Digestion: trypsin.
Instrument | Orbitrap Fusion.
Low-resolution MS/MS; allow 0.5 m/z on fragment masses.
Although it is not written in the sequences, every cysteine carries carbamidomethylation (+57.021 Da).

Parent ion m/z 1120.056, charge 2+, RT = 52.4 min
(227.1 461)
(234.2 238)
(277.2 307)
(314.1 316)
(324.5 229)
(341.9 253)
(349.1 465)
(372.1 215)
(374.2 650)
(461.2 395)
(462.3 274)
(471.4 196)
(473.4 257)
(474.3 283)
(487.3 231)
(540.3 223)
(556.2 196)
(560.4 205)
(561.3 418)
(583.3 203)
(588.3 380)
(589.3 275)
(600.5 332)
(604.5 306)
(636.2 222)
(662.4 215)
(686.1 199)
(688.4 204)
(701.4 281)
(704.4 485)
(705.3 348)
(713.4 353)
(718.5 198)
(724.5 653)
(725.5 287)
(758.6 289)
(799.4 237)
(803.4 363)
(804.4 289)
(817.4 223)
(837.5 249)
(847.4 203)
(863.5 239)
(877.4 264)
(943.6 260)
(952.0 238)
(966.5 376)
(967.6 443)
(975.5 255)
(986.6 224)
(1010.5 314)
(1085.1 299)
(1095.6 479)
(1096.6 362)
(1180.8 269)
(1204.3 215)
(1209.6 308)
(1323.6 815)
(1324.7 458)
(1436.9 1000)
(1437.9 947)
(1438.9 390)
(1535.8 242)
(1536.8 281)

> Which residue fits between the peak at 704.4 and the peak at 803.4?
Gap of 99.0 observed, consistent with residue mass 99.1 for valine (V).

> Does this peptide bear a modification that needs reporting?
Modifications to report: none.

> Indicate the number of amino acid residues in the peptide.
It contains 19 residues.

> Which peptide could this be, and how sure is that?
TNDPEFVLDLEEIYVIDSK (99%)

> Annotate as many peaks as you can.
234.2 is y2 | 314.1 is b3-NH3 | 349.1 is y3 | 540.3 is b5-NH3 | 561.3 is y5 | 662.4 is y11 2+ | 686.1 is b6-H2O | 704.4 is b6 | 724.5 is y6 | 725.5 is y6 iso1 | 803.4 is b7 | 837.5 is y7 | 966.5 is y8 | 1095.6 is y9 | 1096.6 is y9 iso1 | 1323.6 is y11 | 1324.7 is y11 iso1 | 1436.9 is y12 | 1437.9 is y12 iso1 | 1535.8 is y13 | 1536.8 is y13 iso1

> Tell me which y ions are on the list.
y2, y3, y5, y6, y7, y8, y9, y11, y12 and y13.